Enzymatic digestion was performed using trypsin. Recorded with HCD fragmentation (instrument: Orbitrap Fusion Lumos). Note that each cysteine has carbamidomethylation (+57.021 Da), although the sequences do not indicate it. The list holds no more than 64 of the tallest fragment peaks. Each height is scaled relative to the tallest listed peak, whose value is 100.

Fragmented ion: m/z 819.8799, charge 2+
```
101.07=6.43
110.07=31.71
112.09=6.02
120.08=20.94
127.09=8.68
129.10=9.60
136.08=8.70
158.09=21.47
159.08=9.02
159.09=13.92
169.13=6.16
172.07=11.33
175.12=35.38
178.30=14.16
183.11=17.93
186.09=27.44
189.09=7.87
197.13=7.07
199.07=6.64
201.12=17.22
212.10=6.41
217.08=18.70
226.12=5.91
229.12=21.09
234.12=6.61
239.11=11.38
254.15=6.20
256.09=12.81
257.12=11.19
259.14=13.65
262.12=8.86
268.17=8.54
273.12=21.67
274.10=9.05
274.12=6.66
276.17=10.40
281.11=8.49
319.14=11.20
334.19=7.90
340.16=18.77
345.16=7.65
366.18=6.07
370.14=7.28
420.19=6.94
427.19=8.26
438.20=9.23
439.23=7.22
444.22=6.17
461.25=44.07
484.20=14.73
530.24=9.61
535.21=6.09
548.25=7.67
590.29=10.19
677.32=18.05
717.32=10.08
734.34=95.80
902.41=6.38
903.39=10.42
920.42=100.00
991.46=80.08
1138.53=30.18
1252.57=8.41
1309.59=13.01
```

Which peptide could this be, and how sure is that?
LDTGNFAWGSEGQTR - secure

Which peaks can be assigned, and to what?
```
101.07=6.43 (Imm-Q)
110.07=31.71 (none)
112.09=6.02 (Imm-R-NH3)
120.08=20.94 (Imm-F)
127.09=8.68 (none)
129.10=9.60 (none)
136.08=8.70 (none)
158.09=21.47 (y1-NH3)
159.08=9.02 (internal TG)
159.09=13.92 (Imm-W)
169.13=6.16 (none)
172.07=11.33 (internal GN)
175.12=35.38 (y1)
178.30=14.16 (none)
183.11=17.93 (none)
186.09=27.44 (internal GQ)
189.09=7.87 (internal DT-CO)
197.13=7.07 (none)
199.07=6.64 (internal DT-H2O)
201.12=17.22 (a2)
212.10=6.41 (none)
217.08=18.70 (internal DT)
226.12=5.91 (none)
229.12=21.09 (b2)
234.12=6.61 (internal NF-CO)
239.11=11.38 (none)
254.15=6.20 (none)
256.09=12.81 (internal DTG-H2O)
257.12=11.19 (none)
259.14=13.65 (y2-NH3)
262.12=8.86 (internal NF)
268.17=8.54 (none)
273.12=21.67 (internal TGN)
274.10=9.05 (internal DTG)
274.12=6.66 (none)
276.17=10.40 (y2)
281.11=8.49 (none)
319.14=11.20 (internal GNF)
334.19=7.90 (none)
340.16=18.77 (none)
345.16=7.65 (none)
366.18=6.07 (none)
370.14=7.28 (none)
420.19=6.94 (internal TGNF)
427.19=8.26 (none)
438.20=9.23 (none)
439.23=7.22 (none)
444.22=6.17 (y4-NH3)
461.25=44.07 (y4)
484.20=14.73 (b5-NH3)
530.24=9.61 (none)
535.21=6.09 (none)
548.25=7.67 (none)
590.29=10.19 (y5)
677.32=18.05 (y6)
717.32=10.08 (y7-NH3)
734.34=95.80 (y7)
902.41=6.38 (y8-H2O)
903.39=10.42 (y8-NH3)
920.42=100.00 (y8)
991.46=80.08 (y9)
1138.53=30.18 (y10)
1252.57=8.41 (y11)
1309.59=13.01 (y12)
```

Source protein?
40S ribosomal protein S8 (O3P69_006801, A0AAW0U380), residues 60 to 74.

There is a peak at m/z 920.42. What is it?
Peak at m/z 920.42, assigned y8: the last 8 residues (WGSEGQTR), charge 1+.